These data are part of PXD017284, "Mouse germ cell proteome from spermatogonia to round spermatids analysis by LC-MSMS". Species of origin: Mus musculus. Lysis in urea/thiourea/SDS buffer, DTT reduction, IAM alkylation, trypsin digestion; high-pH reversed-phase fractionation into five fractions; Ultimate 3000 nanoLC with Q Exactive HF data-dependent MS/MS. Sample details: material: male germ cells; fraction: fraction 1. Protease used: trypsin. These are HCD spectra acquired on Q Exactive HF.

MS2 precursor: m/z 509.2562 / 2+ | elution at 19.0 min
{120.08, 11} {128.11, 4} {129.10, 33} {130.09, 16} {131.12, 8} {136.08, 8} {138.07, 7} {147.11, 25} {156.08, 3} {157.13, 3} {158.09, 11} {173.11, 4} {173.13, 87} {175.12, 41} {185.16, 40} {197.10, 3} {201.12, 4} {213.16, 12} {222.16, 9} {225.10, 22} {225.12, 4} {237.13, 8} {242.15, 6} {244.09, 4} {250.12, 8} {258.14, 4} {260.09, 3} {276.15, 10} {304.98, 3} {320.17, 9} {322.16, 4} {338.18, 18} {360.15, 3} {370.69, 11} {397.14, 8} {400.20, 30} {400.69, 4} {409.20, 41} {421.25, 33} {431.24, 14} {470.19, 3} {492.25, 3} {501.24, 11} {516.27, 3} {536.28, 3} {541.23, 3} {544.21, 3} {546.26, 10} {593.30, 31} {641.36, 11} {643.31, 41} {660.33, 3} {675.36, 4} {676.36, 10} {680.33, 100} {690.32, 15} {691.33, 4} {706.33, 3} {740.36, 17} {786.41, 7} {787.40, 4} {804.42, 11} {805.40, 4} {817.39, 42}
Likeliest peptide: TVHSGDFVR, probability 0.99
Theoretical neutral mass: 1016.5039 Da
Error: -6.0 ppm
Explained intensity: 55%
Bond coverage: 6 of 8
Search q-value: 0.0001
Protein's organism: Mus musculus
Observed mass: 1016.498 Da
Order not shown by the fragments: T1-V2, F7-V8
What each peak is: imm(F) = 120.08 | y1-NH3 = 158.09 | a2 = 173.13 | y1 = 175.12 | int. HS-CO = 197.10 | b2 = 201.12 | int. HS = 225.10 | int. VH = 237.13 | int. SGD = 260.09 | b3-H2O = 320.17 | b3 = 338.18 | int. HSGD = 397.14 | y7-H2O++ = 400.20 | y7++ = 409.20 | y3 = 421.25 | y4 = 536.28 | y5 = 593.30 | y6 = 680.33 | y7 = 817.39